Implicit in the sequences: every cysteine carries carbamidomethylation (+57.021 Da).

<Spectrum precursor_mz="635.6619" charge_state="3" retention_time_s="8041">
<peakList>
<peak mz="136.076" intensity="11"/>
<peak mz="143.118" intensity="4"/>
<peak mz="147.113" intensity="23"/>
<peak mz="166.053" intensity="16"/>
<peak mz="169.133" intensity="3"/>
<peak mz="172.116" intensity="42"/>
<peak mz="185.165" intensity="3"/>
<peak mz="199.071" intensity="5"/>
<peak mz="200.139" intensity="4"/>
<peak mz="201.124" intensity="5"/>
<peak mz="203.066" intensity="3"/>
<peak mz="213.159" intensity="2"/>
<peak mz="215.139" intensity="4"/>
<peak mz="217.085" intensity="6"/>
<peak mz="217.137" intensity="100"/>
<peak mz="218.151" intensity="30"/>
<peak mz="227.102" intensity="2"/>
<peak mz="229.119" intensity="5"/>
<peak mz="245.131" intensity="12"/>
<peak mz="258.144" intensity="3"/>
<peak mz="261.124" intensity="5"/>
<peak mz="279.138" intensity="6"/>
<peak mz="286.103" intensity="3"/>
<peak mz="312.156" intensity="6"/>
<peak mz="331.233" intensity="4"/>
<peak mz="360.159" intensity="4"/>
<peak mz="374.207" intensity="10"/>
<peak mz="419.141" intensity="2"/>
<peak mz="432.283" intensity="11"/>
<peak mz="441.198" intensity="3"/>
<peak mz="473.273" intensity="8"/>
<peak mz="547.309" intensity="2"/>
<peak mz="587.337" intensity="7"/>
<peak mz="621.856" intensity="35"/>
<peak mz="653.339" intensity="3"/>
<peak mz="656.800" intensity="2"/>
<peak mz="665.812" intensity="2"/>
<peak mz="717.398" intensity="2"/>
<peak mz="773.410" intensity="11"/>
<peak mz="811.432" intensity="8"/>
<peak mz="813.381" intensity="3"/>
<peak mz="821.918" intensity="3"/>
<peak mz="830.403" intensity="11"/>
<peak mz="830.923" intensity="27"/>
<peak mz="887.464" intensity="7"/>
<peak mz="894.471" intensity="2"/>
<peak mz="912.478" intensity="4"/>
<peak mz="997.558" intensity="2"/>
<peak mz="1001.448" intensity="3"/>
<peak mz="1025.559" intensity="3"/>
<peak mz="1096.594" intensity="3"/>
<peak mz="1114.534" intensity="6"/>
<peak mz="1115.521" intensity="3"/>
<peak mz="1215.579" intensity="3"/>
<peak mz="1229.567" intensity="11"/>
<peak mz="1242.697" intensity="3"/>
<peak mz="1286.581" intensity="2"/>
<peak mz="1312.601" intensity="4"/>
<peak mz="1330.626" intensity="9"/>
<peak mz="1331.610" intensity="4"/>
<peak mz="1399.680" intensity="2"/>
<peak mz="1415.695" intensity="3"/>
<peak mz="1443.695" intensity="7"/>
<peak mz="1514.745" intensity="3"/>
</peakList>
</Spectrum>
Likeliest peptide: MIDSTDPERSILDTIAK 99%
Modifications: none | Bonds covered: 9 of 16 | From protein: Nuclear anchorage protein 1 (anc-1, Q9N4M4) | Observed mass: 1903.964 Da | Residues the ladder does not order: S4-D6, P7-L12
Identified fragments: 147.113 [y1] | 200.139 [y2-H2O] | 201.124 [y2-NH3] | 203.066 [int. DS] | 215.139 [int. TI] | 217.137 [a2] | 218.151 [y2] | 227.102 [int. PE] | 229.119 [int. ID] | 245.131 [b2] | 331.233 [y3] | 360.159 [b3] | 419.141 [int. DSTD] | 432.283 [y4] | 547.309 [y5] | 621.856 [y11++] | 773.410 [y14++] | 821.918 [y15-H2O++] | 830.923 [y15++] | 887.464 [y16++] | 1242.697 [y11]

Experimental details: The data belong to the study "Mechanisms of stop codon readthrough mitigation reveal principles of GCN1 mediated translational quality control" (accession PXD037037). The study covers Caenorhabditis elegans and Homo sapiens. Protease for the digest: trypsin. MS instrument: Q Exactive HF | fragmentation: HCD.